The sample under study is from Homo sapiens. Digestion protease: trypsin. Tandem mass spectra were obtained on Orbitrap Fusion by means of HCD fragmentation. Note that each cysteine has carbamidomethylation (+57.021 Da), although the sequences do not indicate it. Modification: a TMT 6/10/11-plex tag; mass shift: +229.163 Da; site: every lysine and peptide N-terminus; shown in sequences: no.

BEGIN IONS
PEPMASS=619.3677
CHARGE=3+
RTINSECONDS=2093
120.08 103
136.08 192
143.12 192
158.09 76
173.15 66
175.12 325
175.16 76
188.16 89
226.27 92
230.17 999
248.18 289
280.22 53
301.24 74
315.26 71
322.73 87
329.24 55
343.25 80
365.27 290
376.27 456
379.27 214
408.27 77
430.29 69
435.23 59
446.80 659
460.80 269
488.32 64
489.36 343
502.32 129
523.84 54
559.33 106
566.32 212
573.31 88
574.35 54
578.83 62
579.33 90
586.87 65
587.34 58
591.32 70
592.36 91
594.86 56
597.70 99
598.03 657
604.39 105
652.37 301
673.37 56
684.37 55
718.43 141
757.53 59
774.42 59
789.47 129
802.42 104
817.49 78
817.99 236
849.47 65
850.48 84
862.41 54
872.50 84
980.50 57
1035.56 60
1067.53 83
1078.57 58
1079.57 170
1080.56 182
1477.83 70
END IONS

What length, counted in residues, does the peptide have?
10 residues long.

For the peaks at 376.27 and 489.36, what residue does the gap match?
The distance between the peaks is 113.09, which fits the residue mass of leucine or isoleucine (L/I), 113.08.

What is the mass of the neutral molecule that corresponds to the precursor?
That works out to 1855.081 Da: (m/z − 1.00728) × 3.

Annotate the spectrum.
230.17,cleaved tag
598.03,prec-CH4SO^3
376.27,y(1)
489.36,y(2)
460.80,b(4)^2
379.27,b(3)^2
136.08,Imm-Y
718.43,y(4)
789.47,y(5)
604.39,y(3)
322.73,b(2)^2
872.50,y(6)-CH4SO
1035.56,y(7)-CH4SO
757.53,b(3)
684.37,b(8)^2

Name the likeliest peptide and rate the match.
1. KGLYM[+15.9949]ANDLK	almost certain

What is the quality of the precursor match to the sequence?
-1.8 ppm, based on a calculated m/z of 619.3688.

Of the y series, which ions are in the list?
y1, y2, y3, y4 and y5.